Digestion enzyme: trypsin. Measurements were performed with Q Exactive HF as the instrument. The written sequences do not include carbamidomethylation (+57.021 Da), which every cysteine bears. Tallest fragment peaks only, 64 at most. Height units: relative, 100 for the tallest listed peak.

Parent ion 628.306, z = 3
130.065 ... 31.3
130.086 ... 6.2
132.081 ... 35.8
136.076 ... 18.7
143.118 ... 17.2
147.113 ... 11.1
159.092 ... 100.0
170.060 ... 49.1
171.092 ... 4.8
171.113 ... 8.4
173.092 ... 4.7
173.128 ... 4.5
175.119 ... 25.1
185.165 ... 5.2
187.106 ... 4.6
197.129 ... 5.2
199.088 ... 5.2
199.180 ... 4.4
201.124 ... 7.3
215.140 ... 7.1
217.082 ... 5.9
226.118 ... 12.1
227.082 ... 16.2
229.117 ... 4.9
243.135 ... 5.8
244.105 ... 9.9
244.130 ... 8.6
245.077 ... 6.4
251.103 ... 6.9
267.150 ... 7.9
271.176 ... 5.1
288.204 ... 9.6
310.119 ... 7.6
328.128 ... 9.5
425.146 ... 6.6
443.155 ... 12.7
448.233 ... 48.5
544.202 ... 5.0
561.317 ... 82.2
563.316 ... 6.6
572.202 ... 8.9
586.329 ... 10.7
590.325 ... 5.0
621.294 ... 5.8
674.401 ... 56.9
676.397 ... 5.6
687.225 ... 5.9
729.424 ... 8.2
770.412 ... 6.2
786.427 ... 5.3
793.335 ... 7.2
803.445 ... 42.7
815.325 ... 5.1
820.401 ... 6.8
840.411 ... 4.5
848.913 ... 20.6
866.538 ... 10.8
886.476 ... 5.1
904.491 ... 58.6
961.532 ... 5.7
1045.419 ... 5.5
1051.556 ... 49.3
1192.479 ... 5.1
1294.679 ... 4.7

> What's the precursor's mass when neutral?
Taking the proton mass 1.00728 off the m/z and then multiplying by 3 gives 1881.896 Da.

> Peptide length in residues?
Length: 15 residues.

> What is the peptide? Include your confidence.
WGTDEDKFTEILCLR [near certain, 99%]

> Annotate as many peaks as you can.
175.119 (y1), 288.204 (y2), 448.233 (y3), 561.317 (y4), 674.401 (y5), 803.445 (y6), 904.491 (y7), 1051.556 (y8), 590.325 (y9(2+)), 1294.679 (y10), 820.401 (y13(2+)), 848.913 (y14(2+)), 244.105 (b2), 271.176 (y2-NH3), 786.427 (y6-NH3), 886.476 (y7-H2O), 815.325 (b7-NH3), 1192.479 (b10-NH3), 215.140 (int(EI-CO)), 217.082 (int(TD)), 243.135 (int(EI)), 244.130 (int(DK)), 245.077 (int(DE)), 159.092 (Imm-W)